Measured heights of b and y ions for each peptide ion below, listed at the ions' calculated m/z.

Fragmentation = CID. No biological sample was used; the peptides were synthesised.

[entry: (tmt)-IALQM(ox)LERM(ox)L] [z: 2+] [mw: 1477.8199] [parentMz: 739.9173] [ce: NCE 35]
m/z: 343.254; I: 2500; ann: b1
m/z: 568.794; I: 2500; ann: y9^2
m/z: 600.852; I: 5000; ann: b8^2
m/z: 674.370; I: 10000; ann: b9^2
m/z: 677.365; I: 5000; ann: y5
m/z: 1044.596; I: 2500; ann: b7
m/z: 1136.580; I: 2500; ann: y9

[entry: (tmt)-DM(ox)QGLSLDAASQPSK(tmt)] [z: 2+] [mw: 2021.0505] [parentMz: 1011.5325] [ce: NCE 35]
m/z: 345.197; I: 1200; ann: b1
m/z: 376.276; I: 1500; ann: y1
m/z: 459.266; I: 100; ann: y7^2
m/z: 463.308; I: 300; ann: y2
m/z: 492.233; I: 200; ann: b2
m/z: 560.361; I: 10000; ann: y3
m/z: 620.291; I: 600; ann: b3
m/z: 673.380; I: 100; ann: y11^2
m/z: 677.313; I: 400; ann: b4
m/z: 688.419; I: 1000; ann: y4
m/z: 765.920; I: 200; ann: y13^2
m/z: 775.451; I: 2400; ann: y5
m/z: 790.397; I: 1100; ann: b5
m/z: 846.488; I: 1500; ann: y6
m/z: 877.429; I: 800; ann: b6
m/z: 917.525; I: 10000; ann: y7
m/z: 990.513; I: 1200; ann: b7
m/z: 1032.552; I: 1899; ann: y8
m/z: 1105.540; I: 5298; ann: b8
m/z: 1145.636; I: 1000; ann: y9
m/z: 1176.577; I: 1100; ann: b9
m/z: 1232.668; I: 2000; ann: y10
m/z: 1247.614; I: 1200; ann: b10
m/z: 1334.646; I: 600; ann: b11
m/z: 1345.752; I: 300; ann: y11
m/z: 1402.774; I: 600; ann: y12
m/z: 1462.704; I: 2100; ann: b12
m/z: 1530.833; I: 200; ann: y13
m/z: 1646.789; I: 300; ann: b14
m/z: 1677.868; I: 400; ann: y14

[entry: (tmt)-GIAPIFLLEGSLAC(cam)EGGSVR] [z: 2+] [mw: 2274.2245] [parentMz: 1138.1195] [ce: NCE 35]
m/z: 400.276; I: 3401; ann: b2
m/z: 471.313; I: 5601; ann: b3
m/z: 475.262; I: 1600; ann: y5
m/z: 568.366; I: 900; ann: b4
m/z: 604.305; I: 500; ann: y6
m/z: 681.450; I: 2900; ann: b5
m/z: 764.336; I: 1400; ann: y7
m/z: 797.898; I: 200; ann: y15^2
m/z: 828.518; I: 4099; ann: b6
m/z: 835.373; I: 2200; ann: y8
m/z: 941.602; I: 4299; ann: b7
m/z: 948.457; I: 1600; ann: y9
m/z: 995.027; I: 200; ann: y19^2
m/z: 1035.489; I: 1500; ann: y10
m/z: 1054.686; I: 3401; ann: b8
m/z: 1092.510; I: 10000; ann: y11
m/z: 1183.729; I: 3701; ann: b9
m/z: 1221.553; I: 4399; ann: y12
m/z: 1240.750; I: 800; ann: b10
m/z: 1327.782; I: 900; ann: b11
m/z: 1334.637; I: 4800; ann: y13
m/z: 1440.866; I: 700; ann: b12
m/z: 1447.721; I: 3301; ann: y14
m/z: 1511.903; I: 1100; ann: b13
m/z: 1594.789; I: 3799; ann: y15
m/z: 1671.934; I: 200; ann: b14
m/z: 1707.873; I: 600; ann: y16
m/z: 1800.977; I: 800; ann: b15
m/z: 1804.926; I: 8799; ann: y17
m/z: 1857.998; I: 200; ann: b16
m/z: 1875.963; I: 2900; ann: y18
m/z: 1915.020; I: 100; ann: b17
m/z: 1989.047; I: 300; ann: y19

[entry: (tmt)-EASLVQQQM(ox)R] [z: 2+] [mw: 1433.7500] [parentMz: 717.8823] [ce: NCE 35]
m/z: 322.154; I: 400; ann: y2
m/z: 359.213; I: 6401; ann: b1
m/z: 403.203; I: 100; ann: y6^2
m/z: 430.250; I: 4600; ann: b2
m/z: 450.213; I: 800; ann: y3
m/z: 459.745; I: 200; ann: y7^2
m/z: 517.282; I: 4500; ann: b3
m/z: 538.779; I: 200; ann: y9^2
m/z: 578.271; I: 2500; ann: y4
m/z: 630.366; I: 9102; ann: b4
m/z: 706.330; I: 3501; ann: y5
m/z: 729.434; I: 10000; ann: b5
m/z: 805.398; I: 3301; ann: y6
m/z: 857.493; I: 8398; ann: b6
m/z: 918.483; I: 1700; ann: y7
m/z: 985.552; I: 4099; ann: b7
m/z: 1005.515; I: 4399; ann: y8
m/z: 1076.552; I: 5098; ann: y9
m/z: 1113.610; I: 3601; ann: b8
m/z: 1260.646; I: 2200; ann: b9

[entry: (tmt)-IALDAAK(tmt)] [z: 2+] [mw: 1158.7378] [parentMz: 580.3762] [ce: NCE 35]
m/z: 343.254; I: 3401; ann: b1
m/z: 376.276; I: 3000; ann: y1
m/z: 414.291; I: 3101; ann: b2
m/z: 447.313; I: 1700; ann: y2
m/z: 518.350; I: 10000; ann: y3
m/z: 527.375; I: 2300; ann: b3
m/z: 633.377; I: 3601; ann: y4
m/z: 642.402; I: 9302; ann: b4
m/z: 713.440; I: 1500; ann: b5
m/z: 746.461; I: 2400; ann: y5
m/z: 784.477; I: 1200; ann: b6
m/z: 817.498; I: 6201; ann: y6

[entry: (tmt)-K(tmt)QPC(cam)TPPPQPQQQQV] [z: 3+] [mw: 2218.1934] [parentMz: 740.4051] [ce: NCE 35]
m/z: 246.145; I: 217; ann: y2
m/z: 358.247; I: 435; ann: b2^2
m/z: 374.203; I: 326; ann: y3
m/z: 486.789; I: 543; ann: b4^2
m/z: 502.262; I: 326; ann: y4
m/z: 537.312; I: 6306; ann: b5^2
m/z: 585.839; I: 543; ann: b6^2
m/z: 587.428; I: 326; ann: b1
m/z: 634.365; I: 543; ann: b7^2
m/z: 682.892; I: 435; ann: b8^2
m/z: 715.487; I: 543; ann: b2
m/z: 727.373; I: 5000; ann: y6
m/z: 746.921; I: 10000; ann: b9^2
m/z: 795.447; I: 109; ann: b10^2
m/z: 859.477; I: 5541; ann: b11^2
m/z: 923.506; I: 7176; ann: b12^2
m/z: 972.570; I: 109; ann: b4
m/z: 987.535; I: 6630; ann: b13^2
m/z: 1049.537; I: 109; ann: y9
m/z: 1073.618; I: 1631; ann: b5
m/z: 1146.590; I: 1413; ann: y10

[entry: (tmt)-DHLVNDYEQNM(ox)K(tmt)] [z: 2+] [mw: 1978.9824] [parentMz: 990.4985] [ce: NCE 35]
m/z: 345.197; I: 2874; ann: b1
m/z: 376.276; I: 958; ann: y1
m/z: 482.256; I: 2766; ann: b2
m/z: 523.311; I: 319; ann: y2
m/z: 595.340; I: 3191; ann: b3
m/z: 637.354; I: 425; ann: y3
m/z: 693.332; I: 213; ann: y9^2
m/z: 694.409; I: 3723; ann: b4
m/z: 729.347; I: 106; ann: b10^2
m/z: 765.413; I: 1064; ann: y4
m/z: 808.451; I: 1170; ann: b5
m/z: 818.404; I: 1064; ann: y11^2
m/z: 894.455; I: 958; ann: y5
m/z: 923.478; I: 10000; ann: b6
m/z: 1057.519; I: 5747; ann: y6
m/z: 1086.542; I: 745; ann: b7
m/z: 1172.546; I: 1170; ann: y7
m/z: 1215.584; I: 1277; ann: b8
m/z: 1286.588; I: 1915; ann: y8
m/z: 1343.643; I: 745; ann: b9
m/z: 1385.657; I: 1595; ann: y9
m/z: 1457.686; I: 425; ann: b10
m/z: 1498.741; I: 745; ann: y10
m/z: 1604.721; I: 106; ann: b11
m/z: 1635.800; I: 1170; ann: y11

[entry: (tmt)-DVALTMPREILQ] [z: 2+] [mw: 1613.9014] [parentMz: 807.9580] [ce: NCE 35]
m/z: 260.160; I: 100; ann: y2
m/z: 345.197; I: 4199; ann: b1
m/z: 443.744; I: 200; ann: y7^2
m/z: 444.266; I: 2500; ann: b2
m/z: 515.303; I: 3501; ann: b3
m/z: 557.318; I: 1100; ann: b8^2
m/z: 621.839; I: 2400; ann: b9^2
m/z: 628.387; I: 3601; ann: b4
m/z: 658.388; I: 200; ann: y5
m/z: 678.381; I: 3301; ann: b10^2
m/z: 729.434; I: 3000; ann: b5
m/z: 734.923; I: 10000; ann: b11^2
m/z: 755.441; I: 4099; ann: y6
m/z: 860.475; I: 3000; ann: b6
m/z: 886.482; I: 2200; ann: y7
m/z: 957.528; I: 100; ann: b7
m/z: 987.529; I: 4500; ann: y8
m/z: 1100.613; I: 3000; ann: y9
m/z: 1171.650; I: 3999; ann: y10
m/z: 1242.671; I: 100; ann: b9
m/z: 1270.719; I: 3101; ann: y11
m/z: 1355.755; I: 400; ann: b10
m/z: 1468.839; I: 600; ann: b11

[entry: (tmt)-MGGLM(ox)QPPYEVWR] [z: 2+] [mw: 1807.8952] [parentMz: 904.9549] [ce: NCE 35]
m/z: 460.267; I: 1666; ann: y3
m/z: 588.338; I: 1666; ann: b4
m/z: 863.432; I: 5000; ann: b6
m/z: 946.478; I: 10000; ann: y7
m/z: 1448.712; I: 1666; ann: b11

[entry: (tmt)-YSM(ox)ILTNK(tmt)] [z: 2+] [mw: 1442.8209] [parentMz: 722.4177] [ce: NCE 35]
m/z: 393.234; I: 5000; ann: b1
m/z: 490.319; I: 5000; ann: y2
m/z: 591.366; I: 10000; ann: y3
m/z: 704.450; I: 10000; ann: y4
m/z: 817.534; I: 5000; ann: y5

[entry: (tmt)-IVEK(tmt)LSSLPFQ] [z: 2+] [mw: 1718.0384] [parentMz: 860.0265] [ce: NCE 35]
m/z: 294.145; I: 500; ann: y2
m/z: 343.254; I: 1200; ann: b1
m/z: 391.198; I: 3301; ann: y3
m/z: 442.323; I: 800; ann: b2
m/z: 504.282; I: 700; ann: y4
m/z: 521.357; I: 1801; ann: b5^2
m/z: 564.873; I: 2000; ann: b6^2
m/z: 571.365; I: 1500; ann: b3
m/z: 591.314; I: 3899; ann: y5
m/z: 608.389; I: 5498; ann: b7^2
m/z: 639.369; I: 100; ann: y9^2
m/z: 664.931; I: 10000; ann: b8^2
m/z: 678.346; I: 300; ann: y6
m/z: 688.903; I: 300; ann: y10^2
m/z: 713.458; I: 3601; ann: b9^2
m/z: 786.992; I: 8301; ann: b10^2
m/z: 791.430; I: 700; ann: y7
m/z: 928.623; I: 1200; ann: b4
m/z: 1041.707; I: 1500; ann: b5
m/z: 1128.739; I: 1300; ann: b6
m/z: 1148.688; I: 1200; ann: y8
m/z: 1215.771; I: 1600; ann: b7
m/z: 1277.730; I: 700; ann: y9
m/z: 1328.855; I: 6699; ann: b8
m/z: 1376.799; I: 1500; ann: y10
m/z: 1572.977; I: 200; ann: b10

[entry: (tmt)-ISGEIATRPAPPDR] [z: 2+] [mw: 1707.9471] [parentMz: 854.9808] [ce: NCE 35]
m/z: 343.254; I: 300; ann: b1
m/z: 430.286; I: 100; ann: b2
m/z: 484.251; I: 300; ann: y4
m/z: 547.309; I: 200; ann: y10^2
m/z: 613.359; I: 200; ann: b10^2
m/z: 616.350; I: 1000; ann: b4
m/z: 652.341; I: 800; ann: y6
m/z: 683.857; I: 200; ann: y13^2
m/z: 729.434; I: 300; ann: b5
m/z: 767.925; I: 10000; ann: b13^2
m/z: 800.472; I: 300; ann: b6
m/z: 901.519; I: 200; ann: b7
m/z: 1057.620; I: 800; ann: b8
m/z: 1093.611; I: 100; ann: y10
m/z: 1225.710; I: 500; ann: b10
m/z: 1534.843; I: 3101; ann: b13

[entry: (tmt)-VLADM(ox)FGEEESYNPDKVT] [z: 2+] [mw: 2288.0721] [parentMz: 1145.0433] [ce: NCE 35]
m/z: 442.323; I: 1364; ann: b2
m/z: 513.360; I: 909; ann: b3
m/z: 559.309; I: 1591; ann: y5
m/z: 628.387; I: 3865; ann: b4
m/z: 655.791; I: 227; ann: y11^2
m/z: 673.352; I: 682; ann: y6
m/z: 684.302; I: 909; ann: y12^2
m/z: 757.836; I: 454; ann: y13^2
m/z: 775.422; I: 454; ann: b5
m/z: 836.415; I: 682; ann: y7
m/z: 922.491; I: 909; ann: b6
m/z: 923.447; I: 1136; ann: y8
m/z: 924.386; I: 454; ann: y16^2
m/z: 979.512; I: 454; ann: b7
m/z: 980.928; I: 909; ann: y17^2
m/z: 1035.980; I: 1591; ann: b16^2
m/z: 1052.490; I: 909; ann: y9
m/z: 1085.514; I: 10000; ann: b17^2
m/z: 1108.555; I: 1818; ann: b8
m/z: 1181.532; I: 454; ann: y10
m/z: 1237.597; I: 909; ann: b9
m/z: 1366.640; I: 1818; ann: b10
m/z: 1367.596; I: 909; ann: y12
m/z: 1453.672; I: 454; ann: b11
m/z: 1514.665; I: 227; ann: y13
m/z: 1616.735; I: 909; ann: b12
m/z: 1661.700; I: 1136; ann: y14
m/z: 1730.778; I: 4546; ann: b13
m/z: 1942.858; I: 1136; ann: b15